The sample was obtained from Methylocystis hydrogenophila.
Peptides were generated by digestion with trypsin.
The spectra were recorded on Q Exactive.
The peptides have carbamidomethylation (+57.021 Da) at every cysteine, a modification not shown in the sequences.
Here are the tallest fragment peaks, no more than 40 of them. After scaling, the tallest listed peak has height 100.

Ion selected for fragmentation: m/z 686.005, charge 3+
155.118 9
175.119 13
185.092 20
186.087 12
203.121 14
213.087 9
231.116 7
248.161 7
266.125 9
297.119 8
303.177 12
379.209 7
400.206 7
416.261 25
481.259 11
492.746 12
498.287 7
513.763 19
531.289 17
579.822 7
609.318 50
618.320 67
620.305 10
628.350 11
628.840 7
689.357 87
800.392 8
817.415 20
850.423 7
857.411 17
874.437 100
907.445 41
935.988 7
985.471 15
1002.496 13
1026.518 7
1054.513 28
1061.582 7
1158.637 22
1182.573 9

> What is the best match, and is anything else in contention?
VMLHQPSGGFQGQASDIQR
Estimated confidence: 0.99
Other candidates: none in contention

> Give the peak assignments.
y1 (175.119), int(PS) (185.092), int(QG) (186.087), a2 (203.121), b2 (231.116), int(HQ) (266.125), y2 (303.177), int(LHQ) (379.209), y7-H2O^2+ (400.206), y3 (416.261), b4 (481.259), y9-H2O^2+ (492.746), y4 (531.289), b5 (609.318), y5 (618.320), b12^2+ (620.305), y6 (689.357), y7-NH3 (800.392), y7 (817.415), b8 (850.423), y8-NH3 (857.411), y8 (874.437), b9 (907.445), y9-NH3 (985.471), y9 (1002.496), a10 (1026.518), b10 (1054.513), b11 (1182.573)

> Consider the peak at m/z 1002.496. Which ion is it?
m/z 1002.496 is identified as y9, representing the last 9 residues (QGQASDIQR), charge 1+.

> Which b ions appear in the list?
b2, b4, b5, b8, b9, b10, b11 and b12.

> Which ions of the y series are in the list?
y1, y2, y3, y4, y5, y6, y7, y8 and y9.

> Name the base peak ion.
m/z 874.437 corresponds to y8, i.e. the last 8 residues (GQASDIQR), charge 1+.